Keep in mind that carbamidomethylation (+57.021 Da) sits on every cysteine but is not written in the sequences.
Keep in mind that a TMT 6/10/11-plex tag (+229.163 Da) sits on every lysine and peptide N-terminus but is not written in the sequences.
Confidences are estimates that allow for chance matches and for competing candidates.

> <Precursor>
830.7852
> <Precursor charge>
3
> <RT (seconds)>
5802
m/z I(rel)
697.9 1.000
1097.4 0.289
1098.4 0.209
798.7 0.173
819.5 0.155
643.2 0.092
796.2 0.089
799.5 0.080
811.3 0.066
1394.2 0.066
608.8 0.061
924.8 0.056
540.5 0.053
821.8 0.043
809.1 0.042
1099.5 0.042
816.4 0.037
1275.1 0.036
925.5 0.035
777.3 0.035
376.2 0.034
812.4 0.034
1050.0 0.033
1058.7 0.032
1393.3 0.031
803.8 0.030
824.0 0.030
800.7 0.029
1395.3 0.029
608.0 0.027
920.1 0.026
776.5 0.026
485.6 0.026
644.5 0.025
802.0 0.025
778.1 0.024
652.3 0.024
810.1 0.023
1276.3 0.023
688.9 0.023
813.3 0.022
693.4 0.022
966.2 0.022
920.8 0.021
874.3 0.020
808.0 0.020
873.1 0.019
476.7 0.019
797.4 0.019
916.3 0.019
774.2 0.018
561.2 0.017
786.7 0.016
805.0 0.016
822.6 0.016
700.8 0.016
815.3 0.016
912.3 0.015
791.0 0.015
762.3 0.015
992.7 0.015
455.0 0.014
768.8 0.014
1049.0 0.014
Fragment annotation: 376.2 = y1, 643.2 = b5, 652.3 = y3, 811.3 = b7, 812.4 = b7 iso1, 920.1 = b16++, 925.5 = y5-H2O, 1097.4 = b10, 1098.4 = b10 iso1
First choice: AGGEVPAGTQPPQQQYYLK (90%)
Modified residues: only the fixed ones | Error: +0.7 ppm | Bonds covered: 5 of 18 | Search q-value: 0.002 | Precursor neutral mass: 2489.334 Da

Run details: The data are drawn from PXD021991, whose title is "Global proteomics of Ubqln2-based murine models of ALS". The study covers Homo sapiens and Mus musculus. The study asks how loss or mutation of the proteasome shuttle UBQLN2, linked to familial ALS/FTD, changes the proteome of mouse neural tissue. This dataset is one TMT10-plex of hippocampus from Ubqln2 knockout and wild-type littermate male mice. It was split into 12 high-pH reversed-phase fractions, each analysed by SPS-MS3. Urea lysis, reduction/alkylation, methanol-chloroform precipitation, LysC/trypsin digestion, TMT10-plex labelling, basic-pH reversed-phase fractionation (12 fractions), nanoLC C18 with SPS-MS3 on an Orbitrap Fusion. Conditions of this sample: material: hippocampus; tmt channels: Ubqln2 knockout and wild type littermates mixed; method: TMT10-plex SPS-MS3, Orbitrap Fusion; fraction: 5. enzyme=trypsin. Fragmentation: CID. Expect fragment mass errors of up to 0.5 m/z.